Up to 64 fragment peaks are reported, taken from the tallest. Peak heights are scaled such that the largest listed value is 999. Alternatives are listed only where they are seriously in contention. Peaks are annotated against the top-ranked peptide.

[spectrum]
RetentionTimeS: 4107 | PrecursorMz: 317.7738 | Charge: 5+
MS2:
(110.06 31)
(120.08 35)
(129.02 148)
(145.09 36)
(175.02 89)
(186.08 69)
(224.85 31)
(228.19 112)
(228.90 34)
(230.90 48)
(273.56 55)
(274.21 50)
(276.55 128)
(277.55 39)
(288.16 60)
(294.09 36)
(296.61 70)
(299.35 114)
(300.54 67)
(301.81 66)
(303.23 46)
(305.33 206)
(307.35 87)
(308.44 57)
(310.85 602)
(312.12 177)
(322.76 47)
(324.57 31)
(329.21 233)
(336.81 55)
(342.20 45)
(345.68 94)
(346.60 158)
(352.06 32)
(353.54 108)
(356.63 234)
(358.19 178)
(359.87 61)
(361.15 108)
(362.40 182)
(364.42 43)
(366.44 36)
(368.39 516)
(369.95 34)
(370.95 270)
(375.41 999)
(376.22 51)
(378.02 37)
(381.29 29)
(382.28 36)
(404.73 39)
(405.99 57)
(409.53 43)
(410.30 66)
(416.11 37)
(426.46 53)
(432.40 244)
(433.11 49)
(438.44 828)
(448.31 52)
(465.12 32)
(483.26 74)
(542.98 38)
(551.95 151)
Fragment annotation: immonium H at 110.06, immonium F at 120.08, b2 at 145.09, y1 at 175.02, b8+++ at 299.35, b6++ at 310.85, y2 at 312.12, y6++ at 345.68, y9+++ at 368.39, b7-H2O++ at 375.41, y11+++ at 438.44, y9++ at 551.95
Sequence: SGKPLHFKGSSFHR
ID confidence: very strong, 99%
Alternative assignments: none found
Chemical formula: C72H109N23O18
Monoisotopic mass: 1583.8321 Da
Mass error: +0.3 ppm
From protein: Peptidyl-prolyl cis-trans isomerase (KIW84_074055, A0A9D4VQB0)
Precursor neutral mass: 1583.833 Da
Stretches of unproven order: S1-G2, P4-L5, F7-K8, G9-F12

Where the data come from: The sample derives from Lathyrus oleraceus. Sample details: strain: k-3358 (low responsive); material: root; treatment: Rhizobium leguminosarum bv. viciae RCAM 1026 + arbuscular mycorrhizal fungi; time: 4 weeks growth; medium: non-sterile soil. The digest was prepared with trypsin. Data were collected with CID fragmentation on LTQ Orbitrap. Fragment masses are of low resolution, good to about 0.5 m/z.